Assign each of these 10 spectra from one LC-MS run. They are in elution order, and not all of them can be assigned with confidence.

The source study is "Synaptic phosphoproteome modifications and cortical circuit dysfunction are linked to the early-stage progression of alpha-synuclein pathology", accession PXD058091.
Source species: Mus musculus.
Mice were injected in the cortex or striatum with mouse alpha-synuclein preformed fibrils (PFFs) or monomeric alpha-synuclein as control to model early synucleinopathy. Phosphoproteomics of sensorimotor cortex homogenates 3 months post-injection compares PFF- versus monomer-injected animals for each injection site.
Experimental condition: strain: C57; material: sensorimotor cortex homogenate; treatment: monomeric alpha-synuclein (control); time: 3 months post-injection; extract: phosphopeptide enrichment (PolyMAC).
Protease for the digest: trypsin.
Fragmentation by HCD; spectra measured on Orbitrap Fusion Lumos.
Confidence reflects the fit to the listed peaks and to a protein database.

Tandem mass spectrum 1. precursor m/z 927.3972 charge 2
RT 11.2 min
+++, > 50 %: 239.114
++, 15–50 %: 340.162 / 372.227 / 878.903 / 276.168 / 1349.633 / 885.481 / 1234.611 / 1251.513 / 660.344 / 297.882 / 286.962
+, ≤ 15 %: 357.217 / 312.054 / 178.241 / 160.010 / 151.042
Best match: THTPS[+79.9663]PTS[+79.9663]PKSNSPQK
Confidence in the match: 70%
Other candidates: THTPSPT[+79.9663]S[+79.9663]PKSNSPQK, probability 10%
Fragment ions for the leading candidate: 239.114: b2, 340.162: b3, 372.227: y3, 660.344: y6, 885.481: y8

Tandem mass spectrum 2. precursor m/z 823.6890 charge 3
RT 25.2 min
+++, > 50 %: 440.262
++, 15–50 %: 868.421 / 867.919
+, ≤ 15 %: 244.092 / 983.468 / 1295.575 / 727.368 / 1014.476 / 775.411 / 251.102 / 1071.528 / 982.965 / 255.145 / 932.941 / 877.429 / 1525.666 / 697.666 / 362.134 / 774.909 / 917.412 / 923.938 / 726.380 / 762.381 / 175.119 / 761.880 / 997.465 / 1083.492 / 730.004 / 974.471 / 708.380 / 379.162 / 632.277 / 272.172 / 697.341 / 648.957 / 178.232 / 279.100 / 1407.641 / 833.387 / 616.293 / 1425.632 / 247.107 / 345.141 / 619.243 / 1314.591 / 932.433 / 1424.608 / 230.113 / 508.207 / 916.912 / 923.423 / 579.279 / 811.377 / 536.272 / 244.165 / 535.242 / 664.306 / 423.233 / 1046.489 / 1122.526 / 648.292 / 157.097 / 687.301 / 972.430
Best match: GADYTEPDS[+79.9663]PREPPGGAHDPAPR
Confidence in the match: 99%
Other candidates: none in contention
Mass error: +2.3 ppm | Share of listed intensity explained: 64% | Bond coverage: 10 of 22 | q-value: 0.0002
Fragment ions: 175.119: y1, 244.092: b3, 251.102: DY-CO internal, 255.145: y2-NH3, 272.172: y2, 279.100: DY internal, 423.233: y4-NH3, 440.262: y4, 508.207: b5, 536.272: y11^2, 619.243: b6-H2O, 727.368: y14^2, 761.880: y15-H3PO4^2, 762.381: y15-H3PO4^2 13C, 867.919: y17-H3PO4^2, 868.421: y17-H3PO4^2 13C, 877.429: y9, 916.912: y17^2, 917.412: y17^2 13C, 932.433: y18-H3PO4^2, 972.430: y18-H2O^2, 974.471: y10, 982.965: y19-H3PO4^2, 983.468: y19-H3PO4^2 13C, 1071.528: y11

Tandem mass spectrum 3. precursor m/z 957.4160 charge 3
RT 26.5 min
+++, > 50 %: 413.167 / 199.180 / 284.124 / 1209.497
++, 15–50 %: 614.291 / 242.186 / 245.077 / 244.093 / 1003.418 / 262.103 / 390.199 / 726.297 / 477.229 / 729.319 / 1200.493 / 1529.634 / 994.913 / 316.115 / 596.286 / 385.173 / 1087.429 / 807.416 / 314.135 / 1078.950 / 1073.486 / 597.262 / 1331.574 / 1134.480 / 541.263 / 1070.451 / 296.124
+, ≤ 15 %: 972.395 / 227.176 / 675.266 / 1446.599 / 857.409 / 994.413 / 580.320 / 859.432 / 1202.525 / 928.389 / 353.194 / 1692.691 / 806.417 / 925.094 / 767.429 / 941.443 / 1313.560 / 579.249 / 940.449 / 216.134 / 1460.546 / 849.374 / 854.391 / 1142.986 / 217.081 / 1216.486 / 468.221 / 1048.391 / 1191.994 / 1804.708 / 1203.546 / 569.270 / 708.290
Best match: LLKPGEEPSEYT[+79.9663]DEEDTKDHSKQD
Confidence in the match: 60%
Other candidates: LLKPGEEPS[+79.9663]EYTDEEDTKDHSKQD, probability 35%
Fragment ions for the leading candidate: 199.180: a2, 216.134: SK internal, 217.081: SE internal, 227.176: b2, 242.186: LK internal, 244.093: y2-H2O, 245.077: y2-NH3, 262.103: y2, 284.124: PGE internal, 296.124: EPS-H2O internal, 314.135: EPS internal, 316.115: GEE internal, 353.194: HSK internal, 390.199: y3, 413.167: PGEE internal, 468.221: KDHS internal, 477.229: y4, 596.286: y5-H2O, 597.262: y5-NH3, 614.291: y5, 729.319: y6, 767.429: b7, 857.409: y7, 940.449: y8-H2O, 941.443: y8-NH3, 1003.418: y17-H3PO4^2, 1073.486: y9, 1202.525: y10, 1209.497: y21-H3PO4^2, 1313.560: y11-H2O, 1331.574: y11, 1446.599: y12, 1529.634: y13-H3PO4, 1692.691: y14-H3PO4

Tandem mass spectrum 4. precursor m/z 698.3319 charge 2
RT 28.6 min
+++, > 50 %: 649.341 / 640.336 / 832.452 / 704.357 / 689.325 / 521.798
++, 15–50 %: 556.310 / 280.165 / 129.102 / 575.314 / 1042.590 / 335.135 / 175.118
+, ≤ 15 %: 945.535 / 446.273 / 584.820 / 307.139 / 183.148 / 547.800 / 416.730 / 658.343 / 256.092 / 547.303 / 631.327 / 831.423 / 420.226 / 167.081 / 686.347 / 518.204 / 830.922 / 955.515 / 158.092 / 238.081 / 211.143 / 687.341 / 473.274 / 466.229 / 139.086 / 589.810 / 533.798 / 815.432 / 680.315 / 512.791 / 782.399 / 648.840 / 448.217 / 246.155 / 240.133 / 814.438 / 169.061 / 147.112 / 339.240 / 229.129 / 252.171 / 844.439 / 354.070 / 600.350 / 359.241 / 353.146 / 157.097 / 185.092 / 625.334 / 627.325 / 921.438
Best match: EGS[+79.9663]PLKEESLAR
Confidence in the match: 99%
Other candidates: none in contention
Mass error: +3.6 ppm | Share of listed intensity explained: 65% | Bond coverage: 9 of 11 | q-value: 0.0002
Fragment ions: 158.092: y1-NH3, 169.061: b2-H2O, 175.118: y1, 183.148: PL-CO internal, 211.143: PL internal, 229.129: y2-NH3, 246.155: y2, 256.092: b3-H3PO4, 339.240: PLK internal, 353.146: b4-H3PO4, 354.070: b3, 359.241: y3, 416.730: y7^2, 446.273: y4, 466.229: b5-H3PO4, 473.274: y8^2, 512.791: y9-H2O^2, 521.798: y9^2, 556.310: y10-H3PO4^2, 575.314: y5, 584.820: y11-H3PO4^2, 649.341: p-H3PO4^2, 686.347: y6-H2O, 689.325: p-H2O^2, 704.357: y6, 814.438: y7-H2O, 815.432: y7-NH3, 832.452: y7, 945.535: y8, 1042.590: y9

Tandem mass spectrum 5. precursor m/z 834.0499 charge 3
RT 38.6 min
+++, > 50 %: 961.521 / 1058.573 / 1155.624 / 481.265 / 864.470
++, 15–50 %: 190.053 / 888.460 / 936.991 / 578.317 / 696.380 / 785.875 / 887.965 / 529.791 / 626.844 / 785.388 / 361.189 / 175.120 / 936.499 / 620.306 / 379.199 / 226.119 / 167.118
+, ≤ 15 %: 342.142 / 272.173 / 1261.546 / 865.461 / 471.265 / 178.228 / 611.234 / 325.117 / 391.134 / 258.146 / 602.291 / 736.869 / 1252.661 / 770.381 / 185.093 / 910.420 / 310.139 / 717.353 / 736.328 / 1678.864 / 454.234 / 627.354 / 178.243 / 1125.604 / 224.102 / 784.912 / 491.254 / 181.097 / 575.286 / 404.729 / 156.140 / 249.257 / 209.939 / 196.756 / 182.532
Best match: [+42.0106]-M[+15.9949]NSGT[+79.9663]PPPSPSGPPPPPAPQPQAR
Confidence in the match: 90%
Other candidates: none in contention
Mass error: +1.0 ppm | Share of listed intensity explained: 58% | Bond coverage: 11 of 23 | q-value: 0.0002
Fragment ions: 175.120: y1, 185.093: PS internal, 190.053: b1, 226.119: PQ internal, 379.199: PPPS internal, 471.265: y4, 481.265: y9^2, 529.791: y10^2, 578.317: y11^2, 626.844: y12^2, 696.380: y6, 864.470: y8, 887.965: y18^2, 888.460: y18^2 13C, 936.499: y19^2, 961.521: y9, 1058.573: y10, 1155.624: y11

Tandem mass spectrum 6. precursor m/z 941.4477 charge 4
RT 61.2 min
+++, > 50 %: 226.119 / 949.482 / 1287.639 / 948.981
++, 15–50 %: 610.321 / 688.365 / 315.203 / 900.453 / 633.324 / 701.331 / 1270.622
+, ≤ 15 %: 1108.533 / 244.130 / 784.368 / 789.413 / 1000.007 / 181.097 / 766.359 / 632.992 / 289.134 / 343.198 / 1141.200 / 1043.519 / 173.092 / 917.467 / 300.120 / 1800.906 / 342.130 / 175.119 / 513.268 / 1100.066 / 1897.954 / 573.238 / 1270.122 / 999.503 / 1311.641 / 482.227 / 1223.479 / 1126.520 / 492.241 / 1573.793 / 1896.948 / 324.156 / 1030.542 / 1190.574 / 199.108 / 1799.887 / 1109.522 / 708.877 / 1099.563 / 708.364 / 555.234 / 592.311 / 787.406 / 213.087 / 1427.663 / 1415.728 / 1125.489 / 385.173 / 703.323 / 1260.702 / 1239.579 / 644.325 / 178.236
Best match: ATAVPDSLC[+57.0215]KT[+79.9663]PEDISTPPEGTKPC[+57.0215]LQTPVTSER
Confidence in the match: 95%
Other candidates: none in contention
Mass error: +2.3 ppm | Share of listed intensity explained: 87% | Bond coverage: 19 of 33 | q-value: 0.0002
Fragment ions: 173.092: b2, 175.119: y1, 181.097: TP-H2O internal, 199.108: TP internal, 213.087: PD internal, 226.119: b3-H2O, 244.130: b3, 289.134: C[+57.0215]K internal, 300.120: PDS internal, 315.203: a4, 324.156: PPE internal, 342.130: PED internal, 343.198: b4, 385.173: PEGT internal, 482.227: PPEGT internal, 492.241: y4, 513.268: PEGTK internal, 573.238: PDSLC[+57.0215] internal, 610.321: PPEGTK internal, 632.992: y17^3, 633.324: y17^3 13C, 644.325: y11^2, 688.365: y6, 701.331: PDSLC[+57.0215]K internal, 708.364: y12^2, 787.406: y14^2, 789.413: y7, 900.453: y16^2, 917.467: y8, 948.981: y17^2, 949.482: y17^2 13C, 999.503: y18^2, 1000.007: y18^2 13C, 1030.542: y9, 1043.519: b10, 1099.563: y20^2, 1100.066: y20^2 13C, 1190.574: y10, 1270.122: y23^2, 1270.622: y11-NH3, 1287.639: y11, 1311.641: y24-H3PO4^2, 1415.728: y12, 1573.793: y14, 1799.887: y16, 1896.948: y17, 1897.954: y17 13C

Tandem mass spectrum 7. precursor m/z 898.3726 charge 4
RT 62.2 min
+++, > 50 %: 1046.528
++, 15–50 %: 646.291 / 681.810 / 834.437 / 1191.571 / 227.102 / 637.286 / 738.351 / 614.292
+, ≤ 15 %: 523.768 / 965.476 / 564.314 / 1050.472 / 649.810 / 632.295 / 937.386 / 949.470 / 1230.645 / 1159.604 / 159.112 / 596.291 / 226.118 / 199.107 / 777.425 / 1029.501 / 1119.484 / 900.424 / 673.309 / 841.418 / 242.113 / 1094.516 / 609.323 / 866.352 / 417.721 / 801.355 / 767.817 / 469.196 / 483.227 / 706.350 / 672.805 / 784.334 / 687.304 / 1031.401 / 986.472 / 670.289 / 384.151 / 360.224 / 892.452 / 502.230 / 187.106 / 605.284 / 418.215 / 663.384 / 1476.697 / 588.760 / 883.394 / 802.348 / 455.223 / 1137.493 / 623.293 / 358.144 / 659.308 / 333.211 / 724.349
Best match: GPSSQEDESGGLEDS[+79.9663]PDRGAC[+57.0215]STPEMPQFESVK
Confidence in the match: 35%
Other candidates: GPSSQEDES[+79.9663]GGLEDSPDRGAC[+57.0215]STPEMPQFESVK, probability 15%; GPSS[+79.9663]QEDESGGLEDSPDRGAC[+57.0215]STPEMPQFESVK, probability 15%; GPSSQEDESGGLEDSPDRGAC[+57.0215]ST[+79.9663]PEMPQFESVK, probability 15%
Fragment ions for the leading candidate: 242.113: b3, 333.211: y3, 358.144: PEM internal, 417.721: y7^2, 502.230: PQFE internal, 596.291: y10^2, 609.323: y5, 681.810: y12-NH3^2, 834.437: y7, 965.476: y8, 1031.401: b11, 1094.516: y9, 1191.571: y10

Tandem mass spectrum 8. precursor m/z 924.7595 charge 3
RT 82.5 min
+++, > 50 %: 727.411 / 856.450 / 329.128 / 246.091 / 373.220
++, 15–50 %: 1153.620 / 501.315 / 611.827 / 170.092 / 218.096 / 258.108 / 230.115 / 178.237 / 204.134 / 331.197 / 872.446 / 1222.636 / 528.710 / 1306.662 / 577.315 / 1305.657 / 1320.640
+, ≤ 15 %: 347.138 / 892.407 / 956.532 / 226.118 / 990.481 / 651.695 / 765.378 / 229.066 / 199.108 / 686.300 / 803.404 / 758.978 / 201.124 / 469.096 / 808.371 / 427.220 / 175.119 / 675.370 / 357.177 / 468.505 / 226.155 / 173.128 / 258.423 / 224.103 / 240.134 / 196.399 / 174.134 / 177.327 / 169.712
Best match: NMTVEQLLTGS[+79.9663]PTS[+79.9663]PTVEPEKPTR
Confidence in the match: 75%
Other candidates: NMTVEQLLT[+79.9663]GSPTS[+79.9663]PTVEPEKPTR, probability 10%; NMTVEQLLTGSPT[+79.9663]S[+79.9663]PTVEPEKPTR, probability 5%
Fragment ions for the leading candidate: 173.128: TV-CO internal, 175.119: y1, 199.108: PT internal, 201.124: TV internal, 218.096: a2, 226.155: KP internal, 229.066: b2-NH3, 230.115: EQ-CO internal, 246.091: b2, 258.108: EQ internal, 329.128: b3-H2O, 347.138: b3, 357.177: VEQ internal, 373.220: y3, 427.220: PTVE internal, 501.315: y4, 577.315: y10^2, 611.827: y11-H3PO4^2, 727.411: y6, 856.450: y7, 1153.620: y10, 1222.636: y11-H3PO4

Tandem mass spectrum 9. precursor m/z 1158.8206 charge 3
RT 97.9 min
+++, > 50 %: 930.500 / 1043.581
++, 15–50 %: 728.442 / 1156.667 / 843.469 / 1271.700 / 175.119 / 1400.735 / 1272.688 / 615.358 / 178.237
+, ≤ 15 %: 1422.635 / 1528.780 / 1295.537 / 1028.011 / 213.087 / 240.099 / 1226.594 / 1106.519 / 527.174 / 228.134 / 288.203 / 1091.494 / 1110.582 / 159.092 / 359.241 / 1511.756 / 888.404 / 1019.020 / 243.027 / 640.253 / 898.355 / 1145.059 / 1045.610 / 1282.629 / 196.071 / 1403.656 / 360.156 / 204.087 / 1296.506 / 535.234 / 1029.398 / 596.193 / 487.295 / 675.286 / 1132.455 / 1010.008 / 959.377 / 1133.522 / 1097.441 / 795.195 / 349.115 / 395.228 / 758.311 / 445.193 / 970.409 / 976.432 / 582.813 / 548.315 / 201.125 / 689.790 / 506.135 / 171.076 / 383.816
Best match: TS[+79.9663]SGS[+79.9663]DTDIYSFHSATEQEDLLSDIQQAIR
Confidence in the match: 15%
Other candidates: TS[+79.9663]S[+79.9663]GSDTDIYSFHSATEQEDLLSDIQQAIR, probability 15%; TS[+79.9663]SGSDT[+79.9663]DIYSFHSATEQEDLLSDIQQAIR, probability 5%; TSS[+79.9663]GS[+79.9663]DTDIYSFHSATEQEDLLSDIQQAIR, probability 5%
Fragment ions for the leading candidate: 171.076: b2-H3PO4, 175.119: y1, 201.125: LS internal, 288.203: y2, 359.241: y3, 445.193: DTDI internal, 487.295: y4, 535.234: YSFH internal, 615.358: y5, 728.442: y6, 843.469: y7, 930.500: y8, 1043.581: y9, 1156.667: y10, 1271.700: y11, 1282.629: y22^2, 1400.735: y12, 1511.756: y13-NH3, 1528.780: y13

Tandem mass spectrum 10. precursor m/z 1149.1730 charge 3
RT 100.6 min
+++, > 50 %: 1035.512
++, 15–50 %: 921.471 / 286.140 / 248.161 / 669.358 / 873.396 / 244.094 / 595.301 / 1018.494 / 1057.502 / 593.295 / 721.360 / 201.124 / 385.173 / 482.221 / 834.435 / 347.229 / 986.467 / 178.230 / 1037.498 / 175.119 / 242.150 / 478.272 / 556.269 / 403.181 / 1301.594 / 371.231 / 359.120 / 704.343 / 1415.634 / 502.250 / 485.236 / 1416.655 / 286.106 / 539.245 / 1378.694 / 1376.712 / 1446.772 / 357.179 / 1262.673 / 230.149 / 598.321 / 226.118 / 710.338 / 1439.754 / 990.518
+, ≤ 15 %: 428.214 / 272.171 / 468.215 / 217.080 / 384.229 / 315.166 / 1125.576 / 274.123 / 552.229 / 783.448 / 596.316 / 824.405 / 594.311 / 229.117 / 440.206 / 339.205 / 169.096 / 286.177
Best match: IGDLQAAIEDEMES[+79.9663]DENEDLINSLQDMVTK
Confidence in the match: 90%
Other candidates: none in contention
Mass error: +3.9 ppm | Share of listed intensity explained: 40% | Bond coverage: 13 of 29 | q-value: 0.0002
Fragment ions: 230.149: y2-H2O, 248.161: y2, 286.140: b3, 315.166: INS internal, 347.229: y3, 357.179: DLQ internal, 359.120: DEN internal, 428.214: DLQA internal, 478.272: y4, 593.295: y5, 598.321: b6, 669.358: b7, 721.360: y6, 834.435: y7, 921.471: y8, 1018.494: y9-NH3, 1035.512: y9, 1376.712: y12, 1415.634: b13